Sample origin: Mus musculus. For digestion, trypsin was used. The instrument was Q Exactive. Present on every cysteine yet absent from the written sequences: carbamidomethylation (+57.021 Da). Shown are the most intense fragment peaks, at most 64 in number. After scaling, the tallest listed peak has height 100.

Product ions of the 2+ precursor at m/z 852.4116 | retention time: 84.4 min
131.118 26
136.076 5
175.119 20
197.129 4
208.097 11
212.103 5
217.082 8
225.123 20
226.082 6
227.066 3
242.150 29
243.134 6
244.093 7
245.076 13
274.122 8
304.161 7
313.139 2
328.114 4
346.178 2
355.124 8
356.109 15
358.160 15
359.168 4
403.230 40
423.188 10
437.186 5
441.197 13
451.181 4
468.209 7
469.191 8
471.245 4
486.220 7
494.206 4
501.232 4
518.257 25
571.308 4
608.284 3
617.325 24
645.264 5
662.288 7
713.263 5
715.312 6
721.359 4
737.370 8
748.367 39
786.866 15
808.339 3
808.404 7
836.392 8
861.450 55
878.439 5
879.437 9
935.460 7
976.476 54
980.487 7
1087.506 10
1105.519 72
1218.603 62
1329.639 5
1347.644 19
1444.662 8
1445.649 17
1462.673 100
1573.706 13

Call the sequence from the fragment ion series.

The precursor at m/z 852.4116 with charge 2+ has a neutral mass of 1702.809 Da.

y ions read from the C-terminal end; the starting point is water plus a proton (19.018):
y1 175.119: +156.101 = R
y2 304.161: +129.042 = E
y3 403.230: +99.069 = V
y4 518.257: +115.027 = D
y5 617.325: +99.068 = V
y6 748.367: +131.042 = M
y7 861.450: +113.083 = L/I
y8 976.476: +115.026 = D
y9 1105.519: +129.043 = E
y10 1218.603: +113.084 = L/I
y11 1347.644: +129.041 = E
y12 1462.673: +115.029 = tentatively D
Step from the final y ion to the whole peptide (MH+): 241.14 = a gap consistent with L/I + Q

b series, reading in from the N-terminus, initial value a proton (1.007):
b2 242.150: +241.143 = a gap consistent with L/I + Q
b4 486.220: +244.070 = a gap consistent with D + E, or M(+15.99) + P
b 1087.506: +601.286 = an unread stretch

Sequence with mass gaps: [241.143 Da][115.029 Da]ELEDLMVDVER. I and L are not distinguished.

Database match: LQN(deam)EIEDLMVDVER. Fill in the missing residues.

LQ accounts for the 241.143 gap (calc. 241.143).
N(deam) accounts for the 115.029 gap (calc. 115.027).
Its calculated mass is 1702.808 Da, and the precursor gives 1702.809.

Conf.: 99%
Labelled peaks: 175.119 is y1; 217.082 is internal N(deam)E-CO; 225.123 is b2-NH3; 227.066 is internal N(deam)E-H2O; 242.150 is b2; 243.134 is internal EI; 244.093 is internal QN(deam); 245.076 is internal N(deam)E; 304.161 is y2; 358.160 is internal N(deam)EI; 403.230 is y3; 468.209 is b4-H2O; 469.191 is b4-NH3; 471.245 is internal IEDL; 486.220 is b4; 501.232 is y4-NH3; 518.257 is y4; 617.325 is y5; 748.367 is y6; 786.866 is y13-H2O²⁺; 861.450 is y7; 976.476 is y8; 1087.506 is b9; 1105.519 is y9; 1218.603 is y10; 1329.639 is y11-H2O; 1347.644 is y11; 1444.662 is y12-H2O; 1445.649 is y12-NH3; 1462.673 is y12; 1573.706 is y13-NH3